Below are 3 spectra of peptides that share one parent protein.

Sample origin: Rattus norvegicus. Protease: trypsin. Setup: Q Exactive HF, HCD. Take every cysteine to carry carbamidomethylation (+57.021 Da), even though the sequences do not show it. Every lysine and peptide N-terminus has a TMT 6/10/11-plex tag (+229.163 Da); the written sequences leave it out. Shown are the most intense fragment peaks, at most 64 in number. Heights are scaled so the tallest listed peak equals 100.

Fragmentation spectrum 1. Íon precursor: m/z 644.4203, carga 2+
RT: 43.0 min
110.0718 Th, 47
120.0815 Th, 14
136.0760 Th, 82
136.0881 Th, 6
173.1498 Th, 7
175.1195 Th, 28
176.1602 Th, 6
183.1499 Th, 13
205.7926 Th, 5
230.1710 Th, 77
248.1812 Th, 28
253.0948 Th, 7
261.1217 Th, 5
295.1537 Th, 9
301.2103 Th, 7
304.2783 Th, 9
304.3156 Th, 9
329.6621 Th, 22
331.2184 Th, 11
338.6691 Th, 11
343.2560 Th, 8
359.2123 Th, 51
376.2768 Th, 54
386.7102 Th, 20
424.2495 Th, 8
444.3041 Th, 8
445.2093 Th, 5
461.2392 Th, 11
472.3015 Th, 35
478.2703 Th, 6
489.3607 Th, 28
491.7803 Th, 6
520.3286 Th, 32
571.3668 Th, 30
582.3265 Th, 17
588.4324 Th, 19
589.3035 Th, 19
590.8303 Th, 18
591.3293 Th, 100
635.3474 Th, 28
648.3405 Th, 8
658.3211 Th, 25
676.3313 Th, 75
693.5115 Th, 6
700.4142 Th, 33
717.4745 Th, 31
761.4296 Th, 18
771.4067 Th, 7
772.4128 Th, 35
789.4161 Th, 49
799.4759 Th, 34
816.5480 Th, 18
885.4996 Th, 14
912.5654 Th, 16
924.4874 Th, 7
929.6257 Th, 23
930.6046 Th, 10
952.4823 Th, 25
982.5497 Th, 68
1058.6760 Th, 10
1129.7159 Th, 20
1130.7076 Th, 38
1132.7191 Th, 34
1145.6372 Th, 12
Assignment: ELVEVIK
Probability correct: 99%
Marked peaks: 376.28 y1 | 489.36 y2 | 588.43 y3 | 717.47 y4 | 816.55 y5 | 929.63 y6 | 359.21 b1 | 472.30 b2 | 571.37 b3 | 700.41 b4 | 799.48 b5 | 912.57 b6 | 331.22 a1 | 444.30 a2 | 230.17 tag ion

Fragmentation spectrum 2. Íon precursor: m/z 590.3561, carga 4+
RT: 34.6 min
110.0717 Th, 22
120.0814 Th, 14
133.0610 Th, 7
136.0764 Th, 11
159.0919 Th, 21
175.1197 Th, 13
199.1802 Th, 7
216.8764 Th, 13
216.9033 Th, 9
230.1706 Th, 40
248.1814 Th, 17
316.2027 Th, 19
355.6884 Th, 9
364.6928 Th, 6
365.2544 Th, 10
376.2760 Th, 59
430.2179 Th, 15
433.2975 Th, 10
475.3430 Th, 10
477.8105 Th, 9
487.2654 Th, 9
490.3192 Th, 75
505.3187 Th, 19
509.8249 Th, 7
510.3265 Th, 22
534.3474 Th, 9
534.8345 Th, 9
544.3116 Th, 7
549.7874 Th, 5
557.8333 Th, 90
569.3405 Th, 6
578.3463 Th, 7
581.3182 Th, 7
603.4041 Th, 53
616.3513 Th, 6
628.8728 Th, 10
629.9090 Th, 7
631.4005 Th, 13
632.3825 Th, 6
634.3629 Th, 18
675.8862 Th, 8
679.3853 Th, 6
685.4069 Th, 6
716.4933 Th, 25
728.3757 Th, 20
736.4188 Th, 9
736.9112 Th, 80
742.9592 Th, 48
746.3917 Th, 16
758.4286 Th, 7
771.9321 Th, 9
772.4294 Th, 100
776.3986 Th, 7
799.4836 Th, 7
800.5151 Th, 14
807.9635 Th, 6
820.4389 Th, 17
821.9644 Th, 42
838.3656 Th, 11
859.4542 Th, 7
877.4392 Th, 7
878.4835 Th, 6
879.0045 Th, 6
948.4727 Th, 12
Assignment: AAKPGANSTTDAVLLNK
Probability correct: 99%
Marked peaks: 376.28 y1 | 490.32 y2 | 603.40 y3 | 716.49 y4 | 365.25 b3²⁺ | 477.81 b6²⁺ | 534.83 b7²⁺ | 578.35 b8²⁺ | 628.87 b9²⁺ | 736.91 b11²⁺ | 772.43 b12²⁺ | 821.96 b13²⁺ | 569.34 b8-H2O²⁺ | 230.17 tag ion

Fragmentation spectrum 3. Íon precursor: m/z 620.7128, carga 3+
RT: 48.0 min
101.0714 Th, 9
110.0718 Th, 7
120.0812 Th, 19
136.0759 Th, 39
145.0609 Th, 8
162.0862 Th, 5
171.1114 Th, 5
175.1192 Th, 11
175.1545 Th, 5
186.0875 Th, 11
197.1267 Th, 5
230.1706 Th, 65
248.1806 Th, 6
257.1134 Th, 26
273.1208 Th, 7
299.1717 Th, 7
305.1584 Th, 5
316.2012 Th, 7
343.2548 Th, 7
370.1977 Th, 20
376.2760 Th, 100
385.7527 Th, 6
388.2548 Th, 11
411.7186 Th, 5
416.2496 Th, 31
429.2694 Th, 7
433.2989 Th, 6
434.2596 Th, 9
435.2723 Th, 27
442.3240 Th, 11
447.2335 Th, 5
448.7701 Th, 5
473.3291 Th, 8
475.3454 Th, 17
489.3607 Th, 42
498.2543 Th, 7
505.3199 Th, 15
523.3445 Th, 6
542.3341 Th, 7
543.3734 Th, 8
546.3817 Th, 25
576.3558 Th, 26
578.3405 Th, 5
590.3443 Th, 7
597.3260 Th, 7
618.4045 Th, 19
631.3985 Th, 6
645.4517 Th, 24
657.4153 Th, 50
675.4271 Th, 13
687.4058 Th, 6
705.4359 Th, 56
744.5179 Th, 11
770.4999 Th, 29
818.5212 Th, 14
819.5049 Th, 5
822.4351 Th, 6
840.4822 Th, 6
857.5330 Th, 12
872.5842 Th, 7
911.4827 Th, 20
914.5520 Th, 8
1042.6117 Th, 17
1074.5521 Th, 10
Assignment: LVTNLSGQLSELK
Probability correct: 99%
Marked peaks: 376.28 y1 | 489.36 y2 | 618.40 y3 | 705.44 y4 | 818.52 y5 | 343.25 b1 | 442.32 b2 | 543.37 b3 | 657.42 b4 | 770.50 b5 | 857.53 b6 | 914.55 b7 | 1042.61 b8 | 273.12 int. SGQ | 299.17 int. GQL | 101.07 Q immonium | 230.17 tag ion

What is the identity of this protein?
Inositol 1,4,5-trisphosphate-gated calcium channel ITPR1 (Itpr1, P29994).